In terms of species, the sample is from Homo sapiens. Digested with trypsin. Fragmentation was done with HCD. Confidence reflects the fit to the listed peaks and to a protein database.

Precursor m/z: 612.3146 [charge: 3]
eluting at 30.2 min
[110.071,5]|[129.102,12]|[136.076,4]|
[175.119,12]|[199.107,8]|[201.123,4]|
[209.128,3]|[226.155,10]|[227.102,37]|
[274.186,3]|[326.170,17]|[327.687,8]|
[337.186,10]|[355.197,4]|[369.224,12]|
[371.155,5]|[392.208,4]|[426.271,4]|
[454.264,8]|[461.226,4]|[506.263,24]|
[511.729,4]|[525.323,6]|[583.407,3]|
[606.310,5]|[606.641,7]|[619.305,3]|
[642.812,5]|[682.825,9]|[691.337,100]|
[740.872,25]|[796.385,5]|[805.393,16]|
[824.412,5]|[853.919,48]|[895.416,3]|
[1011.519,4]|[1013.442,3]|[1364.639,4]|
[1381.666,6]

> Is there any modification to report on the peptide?
Nope.

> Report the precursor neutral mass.
The calculation (m/z − 1.00728) × 3 returns 1833.922 Da.

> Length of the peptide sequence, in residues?
A total of 16 residues.

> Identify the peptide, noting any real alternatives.
KPEVPTGDVEEERPPR, 99%

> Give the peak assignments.
175.12 -> y1, 369.22 -> y3, 525.32 -> y4, 327.69 -> y5++, 392.21 -> y6++, 1011.52 -> y8, 506.26 -> y8++, 642.81 -> y11++, 1381.67 -> y12, 691.34 -> y12++, 740.87 -> y13++, 805.39 -> y14++, 853.92 -> y15++, 226.16 -> b2, 355.20 -> b3, 454.26 -> b4, 824.41 -> b8, 895.42 -> y7-NH3, 1364.64 -> y12-NH3, 682.83 -> y12-NH3++, 796.39 -> y14-H2O++, 209.13 -> b2-NH3, 337.19 -> b3-H2O, 426.27 -> a4, 606.31 -> precursor-H2O+++, 606.64 -> precursor-NH3+++, 199.11 -> int. PT, 227.10 -> int. PE, 326.17 -> int. PEV, 371.16 -> int. PTGD

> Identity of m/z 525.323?
The signal at m/z 525.323 corresponds to y4, namely the last 4 residues (RPPR), charge 1+.

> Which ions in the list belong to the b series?
b2, b3, b4 and b8.